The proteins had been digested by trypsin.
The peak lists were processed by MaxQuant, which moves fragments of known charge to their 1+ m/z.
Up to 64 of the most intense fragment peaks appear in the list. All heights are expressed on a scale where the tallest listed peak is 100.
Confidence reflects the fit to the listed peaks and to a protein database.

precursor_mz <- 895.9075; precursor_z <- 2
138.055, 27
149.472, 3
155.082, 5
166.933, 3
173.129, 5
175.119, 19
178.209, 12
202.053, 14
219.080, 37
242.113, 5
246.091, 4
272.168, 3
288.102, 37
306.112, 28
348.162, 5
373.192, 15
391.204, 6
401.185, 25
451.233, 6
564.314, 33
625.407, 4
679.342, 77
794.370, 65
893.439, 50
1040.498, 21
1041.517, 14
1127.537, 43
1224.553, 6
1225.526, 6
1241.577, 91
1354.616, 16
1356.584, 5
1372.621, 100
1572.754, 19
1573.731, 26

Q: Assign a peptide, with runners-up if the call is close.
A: AM[Oxidation]SIMNSFVN[Deamidated]DIFER
ID confidence: firm

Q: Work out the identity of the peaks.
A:
y11 1372.621
y10 1241.577
y5 679.342
y6 794.370
y7 893.439
y9 1127.537
b2 219.080
b3-H2O 288.102
y4 564.314
b3 306.112
b4-H2O 401.185
y8 1040.498
y1 175.119
y11-H2O 1354.616
y10-NH3 1224.553
y3 451.233
b2-CH4SO 155.082
b3-CH4SO 242.113
internal M[Oxidation]SI 348.162
internal MN 246.091

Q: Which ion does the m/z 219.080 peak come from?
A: m/z 219.080 corresponds to b2, i.e. the first 2 residues (AM), charge 1+.